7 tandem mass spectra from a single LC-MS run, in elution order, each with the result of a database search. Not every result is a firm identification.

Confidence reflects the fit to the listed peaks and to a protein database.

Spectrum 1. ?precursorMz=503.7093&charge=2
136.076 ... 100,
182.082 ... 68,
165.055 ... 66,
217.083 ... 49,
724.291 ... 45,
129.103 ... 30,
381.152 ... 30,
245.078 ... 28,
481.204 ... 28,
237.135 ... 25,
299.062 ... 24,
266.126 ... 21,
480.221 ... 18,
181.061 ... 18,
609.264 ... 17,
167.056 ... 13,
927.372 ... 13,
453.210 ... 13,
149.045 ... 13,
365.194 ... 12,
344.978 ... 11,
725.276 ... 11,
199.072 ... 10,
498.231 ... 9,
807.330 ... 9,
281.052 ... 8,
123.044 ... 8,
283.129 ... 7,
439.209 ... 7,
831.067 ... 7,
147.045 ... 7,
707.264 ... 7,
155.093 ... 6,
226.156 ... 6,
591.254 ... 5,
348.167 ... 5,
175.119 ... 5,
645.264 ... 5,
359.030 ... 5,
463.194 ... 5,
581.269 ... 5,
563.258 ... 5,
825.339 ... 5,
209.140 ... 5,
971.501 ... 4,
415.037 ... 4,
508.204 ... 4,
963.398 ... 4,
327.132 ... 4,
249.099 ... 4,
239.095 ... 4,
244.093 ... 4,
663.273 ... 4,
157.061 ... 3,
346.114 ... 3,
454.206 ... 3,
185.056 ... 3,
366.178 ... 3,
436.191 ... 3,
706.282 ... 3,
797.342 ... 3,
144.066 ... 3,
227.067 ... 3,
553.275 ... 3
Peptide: DEVHQDTY
Conf.: 0.99
Modifications: none
Protein match: TBC1 domain family member 22A (TBC1D22A, Q8WUA7)
Position in protein: 270-277
Taxon: Homo sapiens
Neutral mass: 1005.404 Da
Order not fixed by the main ion series: D1-E2
Fragment assignments: 136.076 is immonium Y | 182.082 is y1 | 217.083 is a2 | 724.291 is b6 | 381.152 is int(HQD) | 245.078 is b2 | 481.204 is b4 | 237.135 is int(VH) | 266.126 is int(HQ) | 480.221 is int(VHQD) | 609.264 is b5 | 453.210 is a4 | 365.194 is int(VHQ) | 807.330 is b7-H2O | 283.129 is y2 | 707.264 is b6-NH3 | 591.254 is b5-H2O | 348.167 is int(EVH-H2O) | 645.264 is y5-H2O | 463.194 is b4-H2O | 581.269 is a5 | 825.339 is b7 | 209.140 is int(VH-CO) | 508.204 is y4-H2O | 244.093 is int(QD) | 663.273 is y5 | 366.178 is int(EVH) | 706.282 is b6-H2O | 797.342 is a7 | 227.067 is b2-H2O

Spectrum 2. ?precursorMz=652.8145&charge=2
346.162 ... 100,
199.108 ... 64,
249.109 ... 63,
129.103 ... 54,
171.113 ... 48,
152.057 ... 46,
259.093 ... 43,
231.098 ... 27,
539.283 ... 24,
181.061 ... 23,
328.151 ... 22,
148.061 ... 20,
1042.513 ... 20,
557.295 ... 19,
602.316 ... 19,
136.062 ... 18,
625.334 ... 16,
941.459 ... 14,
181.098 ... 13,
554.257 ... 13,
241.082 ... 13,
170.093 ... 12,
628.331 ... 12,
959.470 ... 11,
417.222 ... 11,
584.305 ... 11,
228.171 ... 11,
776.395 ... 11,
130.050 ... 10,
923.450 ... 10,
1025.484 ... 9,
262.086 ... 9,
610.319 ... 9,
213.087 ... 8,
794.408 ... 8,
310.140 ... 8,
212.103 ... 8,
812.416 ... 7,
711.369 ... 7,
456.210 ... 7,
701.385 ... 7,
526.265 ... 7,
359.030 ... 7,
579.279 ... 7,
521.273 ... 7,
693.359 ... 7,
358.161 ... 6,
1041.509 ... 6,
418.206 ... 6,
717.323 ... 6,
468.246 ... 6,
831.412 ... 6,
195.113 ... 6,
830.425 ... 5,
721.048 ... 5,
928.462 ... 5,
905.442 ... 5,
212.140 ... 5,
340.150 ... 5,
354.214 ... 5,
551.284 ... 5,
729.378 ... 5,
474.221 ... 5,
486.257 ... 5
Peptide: EEVKAATTEPTE
Conf.: 0.99
Modifications: none
Protein match: Bcl-2-like protein 13 (BCL2L13, Q9BXK5)
Position in protein: 383-394
Taxon: Homo sapiens
Neutral mass: 1303.614 Da
Order not fixed by the main ion series: none
Fragment assignments: 346.162 is y3 | 199.108 is int(PT) | 249.109 is y2 | 171.113 is int(PT-CO) | 259.093 is b2 | 231.098 is a2 | 539.283 is b5-H2O | 328.151 is y3-H2O | 148.061 is y1 | 557.295 is b5 | 941.459 is b9-H2O | 181.098 is int(PT-H2O) | 241.082 is b2-H2O | 628.331 is b6 | 959.470 is b9 | 228.171 is int(VK) | 130.050 is y1-H2O | 610.319 is b6-H2O | 812.416 is b8-H2O | 711.369 is b7-H2O | 701.385 is a7 | 358.161 is b3 | 468.246 is b4-H2O | 830.425 is b8 | 340.150 is b3-H2O | 729.378 is b7 | 486.257 is b4

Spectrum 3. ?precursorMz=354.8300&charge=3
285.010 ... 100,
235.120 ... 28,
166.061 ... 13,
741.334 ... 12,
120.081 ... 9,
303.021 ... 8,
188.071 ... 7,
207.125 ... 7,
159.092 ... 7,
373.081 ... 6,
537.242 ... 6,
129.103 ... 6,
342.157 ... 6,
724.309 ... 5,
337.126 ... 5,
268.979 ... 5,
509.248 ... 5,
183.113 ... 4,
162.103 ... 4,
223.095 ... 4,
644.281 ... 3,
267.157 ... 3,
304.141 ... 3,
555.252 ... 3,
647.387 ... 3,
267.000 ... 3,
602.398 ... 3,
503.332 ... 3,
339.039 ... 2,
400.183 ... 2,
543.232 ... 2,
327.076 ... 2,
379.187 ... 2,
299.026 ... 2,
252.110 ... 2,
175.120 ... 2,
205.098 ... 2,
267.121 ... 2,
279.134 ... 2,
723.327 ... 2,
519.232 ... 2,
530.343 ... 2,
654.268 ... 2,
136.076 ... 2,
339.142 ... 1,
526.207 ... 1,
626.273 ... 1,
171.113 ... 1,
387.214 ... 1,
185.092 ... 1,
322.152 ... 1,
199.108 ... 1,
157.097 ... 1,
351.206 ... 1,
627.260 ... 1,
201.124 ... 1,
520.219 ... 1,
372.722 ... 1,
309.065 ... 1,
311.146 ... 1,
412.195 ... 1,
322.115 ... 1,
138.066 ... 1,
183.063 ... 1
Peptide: SPHPTSNHW
Conf.: 0.99
Modifications: none
Protein match: Ubiquitin carboxyl-terminal hydrolase 30 (USP30, Q70CQ3)
Position in protein: 210-218
Taxon: Homo sapiens
Neutral mass: 1061.468 Da
Order not fixed by the main ion series: S1-P2, S6-N7
Fragment assignments: 741.334 is y6 | 159.092 is immonium W | 342.157 is y2 | 724.309 is y6-NH3 | 644.281 is y5 | 543.232 is y4 | 205.098 is y1 | 723.327 is y6-H2O | 526.207 is y4-NH3 | 626.273 is y5-H2O | 185.092 is b2 | 322.152 is b3 | 157.097 is a2 | 627.260 is y5-NH3

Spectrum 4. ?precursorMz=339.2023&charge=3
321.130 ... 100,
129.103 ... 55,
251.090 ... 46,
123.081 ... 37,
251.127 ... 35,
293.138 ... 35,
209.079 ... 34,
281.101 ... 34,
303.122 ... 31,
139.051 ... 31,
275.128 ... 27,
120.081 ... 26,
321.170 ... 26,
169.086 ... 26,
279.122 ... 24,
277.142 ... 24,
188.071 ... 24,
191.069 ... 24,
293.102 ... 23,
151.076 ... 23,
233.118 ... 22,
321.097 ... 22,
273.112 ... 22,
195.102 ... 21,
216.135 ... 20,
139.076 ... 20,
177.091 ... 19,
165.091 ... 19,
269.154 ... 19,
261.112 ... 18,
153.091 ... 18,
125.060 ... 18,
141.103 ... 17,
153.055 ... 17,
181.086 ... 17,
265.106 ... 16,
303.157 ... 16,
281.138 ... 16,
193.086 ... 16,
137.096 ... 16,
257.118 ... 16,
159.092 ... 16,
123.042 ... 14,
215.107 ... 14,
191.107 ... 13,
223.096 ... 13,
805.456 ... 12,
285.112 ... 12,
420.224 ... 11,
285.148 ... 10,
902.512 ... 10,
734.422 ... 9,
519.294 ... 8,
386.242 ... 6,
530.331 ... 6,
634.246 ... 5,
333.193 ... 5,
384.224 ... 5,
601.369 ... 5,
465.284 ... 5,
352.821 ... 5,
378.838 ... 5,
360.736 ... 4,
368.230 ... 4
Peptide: IPASKVSKW
Conf.: 0.90
Modifications: none
Protein match: Lethal(3)malignant brain tumor-like protein 3 (L3MBTL3, Q96JM7)
Position in protein: 700-708
Taxon: Homo sapiens
Neutral mass: 1014.585 Da
Order not fixed by the main ion series: S4-K5, K8-W9
Fragment assignments: 159.092 is immonium W | 805.456 is y7 | 420.224 is y3 | 902.512 is y8 | 734.422 is y6 | 519.294 is y4 | 333.193 is y2

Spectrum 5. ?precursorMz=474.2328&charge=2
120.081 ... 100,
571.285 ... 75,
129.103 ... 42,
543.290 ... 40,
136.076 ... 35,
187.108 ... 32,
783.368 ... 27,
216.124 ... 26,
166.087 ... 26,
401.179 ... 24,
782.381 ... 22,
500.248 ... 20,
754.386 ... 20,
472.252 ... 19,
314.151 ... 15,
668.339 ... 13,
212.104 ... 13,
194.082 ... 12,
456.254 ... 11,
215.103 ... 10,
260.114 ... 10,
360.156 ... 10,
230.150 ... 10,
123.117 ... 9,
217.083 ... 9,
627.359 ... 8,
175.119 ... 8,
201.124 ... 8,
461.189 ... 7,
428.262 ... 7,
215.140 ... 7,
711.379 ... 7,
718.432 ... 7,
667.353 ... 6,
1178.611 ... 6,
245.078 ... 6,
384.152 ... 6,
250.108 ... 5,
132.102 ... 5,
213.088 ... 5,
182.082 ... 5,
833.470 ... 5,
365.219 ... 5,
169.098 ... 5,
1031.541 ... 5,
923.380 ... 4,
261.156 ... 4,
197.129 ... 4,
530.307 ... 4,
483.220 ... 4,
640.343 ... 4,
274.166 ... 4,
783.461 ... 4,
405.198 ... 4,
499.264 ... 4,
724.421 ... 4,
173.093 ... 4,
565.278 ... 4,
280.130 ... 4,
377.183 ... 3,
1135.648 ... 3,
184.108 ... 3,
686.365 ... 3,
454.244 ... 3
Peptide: DERVAPNF
Conf.: 0.99
Modifications: none
Protein match: Remodeling and spacing factor 1 (RSF1, Q96T23)
Position in protein: 448-455
Taxon: Homo sapiens
Neutral mass: 946.451 Da
Order not fixed by the main ion series: D1-E2
Fragment assignments: 120.081 is immonium F | 571.285 is b5 | 543.290 is a5 | 166.087 is y1 | 401.179 is b3 | 782.381 is b7 | 500.248 is b4 | 754.386 is a7 | 472.252 is a4 | 668.339 is b6 | 360.156 is y3-NH3 | 217.083 is a2 | 245.078 is b2 | 384.152 is b3-NH3 | 483.220 is b4-NH3 | 640.343 is a6 | 280.130 is y2 | 377.183 is y3 | 686.365 is y6-NH3

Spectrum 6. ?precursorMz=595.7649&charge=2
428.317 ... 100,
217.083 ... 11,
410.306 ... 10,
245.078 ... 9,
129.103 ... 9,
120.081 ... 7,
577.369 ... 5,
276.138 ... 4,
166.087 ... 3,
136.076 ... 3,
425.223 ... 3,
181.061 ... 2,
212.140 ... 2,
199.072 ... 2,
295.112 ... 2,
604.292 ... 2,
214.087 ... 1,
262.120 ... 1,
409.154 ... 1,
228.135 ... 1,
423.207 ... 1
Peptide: DEINFM[Oxidation]KMF
Conf.: 0.60
Alternative assignments: DEINFMKM[Oxidation]F - 0.30
Protein match: Keratin, type II cytoskeletal 5 (KRT5, P13647)
Position in protein: 298-306
Taxon: Homo sapiens
Neutral mass: 1189.515 Da
Fragment assignments, taking the likeliest candidate: 217.083 is a2 | 245.078 is b2 | 120.081 is immonium F | 166.087 is y1 | 425.223 is y3

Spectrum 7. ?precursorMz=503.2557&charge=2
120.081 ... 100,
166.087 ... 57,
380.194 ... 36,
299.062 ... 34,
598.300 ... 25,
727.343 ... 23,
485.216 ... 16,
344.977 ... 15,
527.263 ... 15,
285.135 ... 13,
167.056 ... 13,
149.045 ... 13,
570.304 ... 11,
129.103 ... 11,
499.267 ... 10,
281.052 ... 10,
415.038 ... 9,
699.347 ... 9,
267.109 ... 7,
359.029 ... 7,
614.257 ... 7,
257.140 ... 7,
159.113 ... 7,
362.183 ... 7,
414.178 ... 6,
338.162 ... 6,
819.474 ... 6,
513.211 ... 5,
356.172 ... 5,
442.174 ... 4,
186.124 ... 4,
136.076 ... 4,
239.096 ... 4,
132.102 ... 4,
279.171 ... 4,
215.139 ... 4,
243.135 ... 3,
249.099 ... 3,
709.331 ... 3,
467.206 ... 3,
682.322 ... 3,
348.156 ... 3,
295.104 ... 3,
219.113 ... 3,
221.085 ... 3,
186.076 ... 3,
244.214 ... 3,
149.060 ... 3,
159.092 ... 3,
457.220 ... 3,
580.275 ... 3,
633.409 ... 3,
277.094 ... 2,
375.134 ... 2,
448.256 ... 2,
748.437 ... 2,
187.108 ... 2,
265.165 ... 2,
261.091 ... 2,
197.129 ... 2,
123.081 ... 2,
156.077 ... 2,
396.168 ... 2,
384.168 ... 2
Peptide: LEHFAELF
Conf.: 0.99
Modifications: none
Protein match: Receptor activity-modifying protein 2 (RAMP2, O60895)
Position in protein: 100-107
Taxon: Homo sapiens
Neutral mass: 1004.497 Da
Order not fixed by the main ion series: L1-E2
Fragment assignments: 120.081 is immonium F | 166.087 is y1 | 380.194 is b3 | 598.300 is b5 | 727.343 is b6 | 485.216 is int(EHFA) | 527.263 is b4 | 285.135 is int(HF) | 570.304 is a5 | 499.267 is a4 | 699.347 is a6 | 267.109 is int(EH) | 257.140 is int(HF-CO) | 362.183 is b3-H2O | 414.178 is int(EHF) | 356.172 is int(HFA) | 279.171 is y2 | 215.139 is a2 | 243.135 is b2 | 249.099 is int(EH-H2O) | 709.331 is b6-H2O | 348.156 is int(FAE) | 219.113 is int(FA) | 396.168 is int(EHF-H2O)

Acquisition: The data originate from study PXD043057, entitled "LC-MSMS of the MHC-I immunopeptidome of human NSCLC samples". Sample species: Homo sapiens. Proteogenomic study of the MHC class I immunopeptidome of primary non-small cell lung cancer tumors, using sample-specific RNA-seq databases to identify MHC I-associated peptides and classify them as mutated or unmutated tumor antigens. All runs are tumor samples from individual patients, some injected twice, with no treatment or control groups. The sample: material: lung tumor tissue; clinical group: non-small cell lung carcinoma; extract: MHC class I immunoprecipitation (W6/32), eluted peptides. No digest: the peptides were measured without adding a protease. Instrument of acquisition: orbitrap.